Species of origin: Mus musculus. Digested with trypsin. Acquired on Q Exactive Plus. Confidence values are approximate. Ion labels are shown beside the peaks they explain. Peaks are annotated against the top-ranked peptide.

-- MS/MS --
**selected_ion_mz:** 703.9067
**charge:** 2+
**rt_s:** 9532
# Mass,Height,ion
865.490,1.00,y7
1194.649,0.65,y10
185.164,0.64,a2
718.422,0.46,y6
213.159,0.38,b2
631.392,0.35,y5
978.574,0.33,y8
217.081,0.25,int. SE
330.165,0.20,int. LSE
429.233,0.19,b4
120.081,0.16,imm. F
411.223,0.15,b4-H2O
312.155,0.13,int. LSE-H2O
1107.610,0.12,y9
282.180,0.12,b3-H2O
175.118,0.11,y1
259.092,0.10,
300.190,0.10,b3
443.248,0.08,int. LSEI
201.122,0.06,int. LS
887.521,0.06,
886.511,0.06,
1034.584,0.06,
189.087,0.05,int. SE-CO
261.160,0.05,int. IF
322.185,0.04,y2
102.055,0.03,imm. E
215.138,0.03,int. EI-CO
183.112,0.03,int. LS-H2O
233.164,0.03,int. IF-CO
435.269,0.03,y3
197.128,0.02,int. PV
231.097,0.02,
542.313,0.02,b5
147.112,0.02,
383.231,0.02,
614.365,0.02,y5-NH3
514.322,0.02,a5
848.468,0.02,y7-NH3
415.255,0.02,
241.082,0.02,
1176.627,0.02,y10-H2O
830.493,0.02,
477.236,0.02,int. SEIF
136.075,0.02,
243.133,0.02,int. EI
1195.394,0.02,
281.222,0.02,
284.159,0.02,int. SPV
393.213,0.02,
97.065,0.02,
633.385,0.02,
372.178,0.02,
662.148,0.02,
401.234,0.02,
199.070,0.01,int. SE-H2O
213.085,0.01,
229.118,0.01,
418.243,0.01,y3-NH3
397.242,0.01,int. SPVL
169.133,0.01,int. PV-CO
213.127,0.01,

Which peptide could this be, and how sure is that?
VLSEIFSPVLFR (confidence 0.99)

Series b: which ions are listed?
b2, b3, b4 and b5.